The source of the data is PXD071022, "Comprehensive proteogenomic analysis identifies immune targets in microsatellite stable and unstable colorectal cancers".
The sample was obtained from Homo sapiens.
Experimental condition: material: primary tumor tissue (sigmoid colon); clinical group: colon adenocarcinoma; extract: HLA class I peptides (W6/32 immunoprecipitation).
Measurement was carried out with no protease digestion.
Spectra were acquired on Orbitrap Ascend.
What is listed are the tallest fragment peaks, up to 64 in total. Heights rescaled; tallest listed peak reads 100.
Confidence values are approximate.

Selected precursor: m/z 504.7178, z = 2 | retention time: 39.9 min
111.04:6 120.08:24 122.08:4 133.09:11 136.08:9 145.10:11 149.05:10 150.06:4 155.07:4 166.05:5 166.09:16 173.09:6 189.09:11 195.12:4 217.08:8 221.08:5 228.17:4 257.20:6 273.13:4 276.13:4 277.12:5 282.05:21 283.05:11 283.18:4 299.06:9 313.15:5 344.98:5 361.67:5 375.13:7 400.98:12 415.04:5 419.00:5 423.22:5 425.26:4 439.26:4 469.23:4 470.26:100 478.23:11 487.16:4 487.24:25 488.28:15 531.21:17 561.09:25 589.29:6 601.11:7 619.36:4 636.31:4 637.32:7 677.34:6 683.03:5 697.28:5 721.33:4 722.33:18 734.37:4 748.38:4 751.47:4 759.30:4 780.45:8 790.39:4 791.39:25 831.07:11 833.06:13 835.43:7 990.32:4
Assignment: ATDNEPSQF
ID confidence: firm
Close rivals: nothing close
Modified residues: none
Precursor error: +1.4 ppm
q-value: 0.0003
Protein: EMILIN-2 (EMILIN2, Q9BXX0)
Neutral mass: 1007.421 Da
Assignments: imm. F = 120.08, a2+ = 145.10, y1+ = 166.09, b2+ = 173.09, y2-H2O+ = 276.13, y2-NH3+ = 277.12, y4+ = 478.23, b5+ = 531.21, b7-H2O+ = 697.28